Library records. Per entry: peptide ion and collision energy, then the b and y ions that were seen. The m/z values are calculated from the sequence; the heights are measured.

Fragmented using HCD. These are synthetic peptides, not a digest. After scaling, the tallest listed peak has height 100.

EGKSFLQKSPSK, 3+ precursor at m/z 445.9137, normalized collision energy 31
- mz:147.113 rel_int:35 label:y1
- mz:187.071 rel_int:5 label:b2
- mz:209.618 rel_int:3 label:y4++
- mz:234.145 rel_int:23 label:y2
- mz:273.666 rel_int:12 label:y5++
- mz:331.198 rel_int:73 label:y3
- mz:337.695 rel_int:4 label:y6++
- mz:394.237 rel_int:10 label:y7++
- mz:418.230 rel_int:100 label:y4
- mz:467.771 rel_int:8 label:y8++
- mz:511.287 rel_int:26 label:y9++
- mz:546.325 rel_int:70 label:y5
- mz:549.267 rel_int:11 label:b5
- mz:551.798 rel_int:2 label:b10++
- mz:575.335 rel_int:9 label:y10++
- mz:595.314 rel_int:13 label:b11++
- mz:603.846 rel_int:16 label:y11++
- mz:662.351 rel_int:11 label:b6
- mz:674.383 rel_int:31 label:y6
- mz:787.467 rel_int:8 label:y7
- mz:790.409 rel_int:5 label:b7
- mz:934.536 rel_int:2 label:y8
- mz:1005.536 rel_int:3 label:b9
- mz:1021.568 rel_int:3 label:y9

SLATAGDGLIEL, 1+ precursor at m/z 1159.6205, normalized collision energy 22
- mz:374.229 rel_int:2 label:y3
- mz:444.245 rel_int:4 label:b5
- mz:501.267 rel_int:2 label:b6
- mz:544.334 rel_int:2 label:y5
- mz:616.294 rel_int:19 label:b7
- mz:659.361 rel_int:4 label:y6
- mz:673.315 rel_int:15 label:b8
- mz:716.383 rel_int:29 label:y7
- mz:786.399 rel_int:89 label:b9
- mz:787.420 rel_int:16 label:y8
- mz:888.467 rel_int:16 label:y9
- mz:899.483 rel_int:100 label:b10
- mz:959.504 rel_int:11 label:y10
- mz:1028.526 rel_int:67 label:b11

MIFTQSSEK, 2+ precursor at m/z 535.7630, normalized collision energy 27
- mz:147.113 rel_int:1 label:y1
- mz:245.132 rel_int:41 label:b2
- mz:363.187 rel_int:3 label:y3
- mz:392.200 rel_int:3 label:b3
- mz:413.701 rel_int:7 label:y7++
- mz:450.219 rel_int:6 label:y4
- mz:470.243 rel_int:2 label:y8++
- mz:578.278 rel_int:7 label:y5
- mz:679.326 rel_int:22 label:y6
- mz:826.394 rel_int:100 label:y7
- mz:939.478 rel_int:10 label:y8

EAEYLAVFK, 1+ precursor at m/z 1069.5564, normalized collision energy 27
- mz:294.181 rel_int:10 label:y2
- mz:330.130 rel_int:9 label:b3
- mz:393.250 rel_int:28 label:y3
- mz:464.287 rel_int:39 label:y4
- mz:493.193 rel_int:14 label:b4
- mz:577.371 rel_int:17 label:y5
- mz:606.277 rel_int:28 label:b5
- mz:677.314 rel_int:100 label:b6
- mz:740.434 rel_int:17 label:y6
- mz:776.383 rel_int:67 label:b7
- mz:869.477 rel_int:6 label:y7
- mz:923.451 rel_int:17 label:b8
- mz:940.514 rel_int:7 label:y8

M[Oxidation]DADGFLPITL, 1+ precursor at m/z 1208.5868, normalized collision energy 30
- mz:233.150 rel_int:34 label:y2
- mz:263.070 rel_int:33 label:b2
- mz:334.107 rel_int:30 label:b3
- mz:346.234 rel_int:4 label:y3
- mz:443.286 rel_int:100 label:y4
- mz:449.134 rel_int:41 label:b4
- mz:556.370 rel_int:35 label:y5
- mz:653.224 rel_int:63 label:b6
- mz:766.308 rel_int:33 label:b7
- mz:863.360 rel_int:7 label:b8
- mz:976.444 rel_int:3 label:b9

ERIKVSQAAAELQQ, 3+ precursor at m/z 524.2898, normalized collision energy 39
- mz:147.076 rel_int:100 label:y1
- mz:275.135 rel_int:3 label:y2
- mz:286.151 rel_int:10 label:b2
- mz:357.219 rel_int:1 label:b6++
- mz:399.235 rel_int:7 label:b3
- mz:421.248 rel_int:3 label:b7++
- mz:456.767 rel_int:9 label:b8++
- mz:492.285 rel_int:12 label:b9++
- mz:527.330 rel_int:11 label:b4
- mz:527.804 rel_int:7 label:b10++
- mz:592.325 rel_int:9 label:b11++
- mz:626.398 rel_int:9 label:b5
- mz:713.430 rel_int:3 label:b6
- mz:841.489 rel_int:6 label:b7
- mz:912.526 rel_int:6 label:b8
- mz:983.563 rel_int:6 label:b9
- mz:1054.600 rel_int:4 label:b10
- mz:1183.643 rel_int:9 label:b11

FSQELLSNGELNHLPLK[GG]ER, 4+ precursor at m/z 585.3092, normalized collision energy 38
- mz:175.119 rel_int:9 label:y1
- mz:235.108 rel_int:3 label:b2
- mz:304.162 rel_int:5 label:y2
- mz:363.166 rel_int:3 label:b3
- mz:378.722 rel_int:3 label:y5++
- mz:492.209 rel_int:15 label:b4
- mz:503.793 rel_int:3 label:y7++
- mz:546.299 rel_int:8 label:y3
- mz:560.815 rel_int:2 label:y8++
- mz:605.293 rel_int:9 label:b5
- mz:617.357 rel_int:4 label:y9++
- mz:659.383 rel_int:5 label:y4
- mz:710.389 rel_int:9 label:y11++
- mz:718.377 rel_int:2 label:b6
- mz:756.436 rel_int:100 label:y5
- mz:767.410 rel_int:3 label:y12++
- mz:810.926 rel_int:9 label:y13++
- mz:867.468 rel_int:2 label:y14++
- mz:869.520 rel_int:23 label:y6
- mz:1006.579 rel_int:10 label:y7
- mz:1120.622 rel_int:7 label:y8
- mz:1233.706 rel_int:2 label:y9

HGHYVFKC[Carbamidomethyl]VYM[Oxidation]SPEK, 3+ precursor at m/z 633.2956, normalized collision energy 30
- mz:147.113 rel_int:53 label:y1
- mz:195.088 rel_int:80 label:b2
- mz:248.109 rel_int:10 label:b4++
- mz:297.643 rel_int:8 label:b5++
- mz:332.147 rel_int:22 label:b3
- mz:371.177 rel_int:6 label:b6++
- mz:373.208 rel_int:43 label:y3
- mz:435.224 rel_int:7 label:b7++
- mz:460.240 rel_int:29 label:y4
- mz:495.210 rel_int:35 label:b4
- mz:515.240 rel_int:74 label:b8++
- mz:564.774 rel_int:29 label:b9++
- mz:579.270 rel_int:30 label:y9++
- mz:594.278 rel_int:100 label:b5
- mz:607.276 rel_int:22 label:y5
- mz:652.804 rel_int:24 label:y10++
- mz:741.347 rel_int:71 label:b6
- mz:770.339 rel_int:78 label:y6
- mz:783.870 rel_int:10 label:y12++
- mz:852.400 rel_int:38 label:y13++
- mz:869.407 rel_int:68 label:y7
- mz:880.910 rel_int:19 label:y14++
- mz:1029.438 rel_int:87 label:y8
- mz:1157.533 rel_int:18 label:y9

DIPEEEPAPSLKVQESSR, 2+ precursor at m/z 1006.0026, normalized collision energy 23
- mz:349.183 rel_int:3 label:y3
- mz:478.226 rel_int:1 label:y4
- mz:584.256 rel_int:2 label:b5
- mz:606.284 rel_int:2 label:y5
- mz:649.857 rel_int:8 label:y12++
- mz:705.353 rel_int:3 label:y6
- mz:713.299 rel_int:5 label:b6
- mz:714.378 rel_int:4 label:y13++
- mz:778.899 rel_int:4 label:y14++
- mz:833.448 rel_int:2 label:y7
- mz:881.389 rel_int:2 label:b8
- mz:891.947 rel_int:100 label:y16++
- mz:948.489 rel_int:21 label:y17++
- mz:1130.616 rel_int:5 label:y10
- mz:1298.706 rel_int:12 label:y12
- mz:1427.749 rel_int:1 label:y13

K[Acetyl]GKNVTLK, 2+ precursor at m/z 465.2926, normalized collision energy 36
- mz:147.113 rel_int:100 label:y1
- mz:228.134 rel_int:24 label:b2
- mz:260.197 rel_int:21 label:y2
- mz:335.698 rel_int:11 label:b6++
- mz:356.229 rel_int:5 label:b3
- mz:361.245 rel_int:10 label:y3
- mz:470.272 rel_int:16 label:b4
- mz:569.341 rel_int:22 label:b5
- mz:670.388 rel_int:20 label:b6
- mz:783.472 rel_int:3 label:b7